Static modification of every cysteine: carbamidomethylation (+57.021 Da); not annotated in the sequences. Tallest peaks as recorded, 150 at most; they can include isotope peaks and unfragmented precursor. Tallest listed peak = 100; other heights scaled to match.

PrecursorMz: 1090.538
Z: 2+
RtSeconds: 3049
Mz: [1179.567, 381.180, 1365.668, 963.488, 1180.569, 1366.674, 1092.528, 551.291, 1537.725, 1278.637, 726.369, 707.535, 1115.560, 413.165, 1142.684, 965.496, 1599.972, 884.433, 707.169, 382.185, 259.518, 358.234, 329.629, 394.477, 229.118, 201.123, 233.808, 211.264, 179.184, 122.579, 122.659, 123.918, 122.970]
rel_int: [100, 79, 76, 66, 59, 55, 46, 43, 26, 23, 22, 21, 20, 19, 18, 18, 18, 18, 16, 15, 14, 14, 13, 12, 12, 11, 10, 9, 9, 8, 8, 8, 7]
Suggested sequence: LTVEEATASVSEGGGLQGISM(ox)K
Confidence: 90%
PTMs: oxidation on M21 | Formula: C90H154N24O36S | Protein match: Calcium-dependent secretion activator 1 (CADPS, Q9ULU8) | Protein's organism: Homo sapiens | Precursor neutral mass: 2179.061 Da
Peak identities: y12 at 1179.567, y3 at 381.180, y14 at 1365.668, y10 at 963.488, y12 M+1 at 1180.569, y14 M+1 at 1366.674, y11 at 1092.528, y5 at 551.291, y16 at 1537.725, y13 at 1278.637, b7-H2O at 726.369, b9-H2O at 884.433, y3 M+1 at 382.185, int(VE) at 229.118, int(TV) at 201.123

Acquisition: The sample originates from Homo sapiens. Enzyme used for proteolysis: trypsin. Fragmentation by HCD.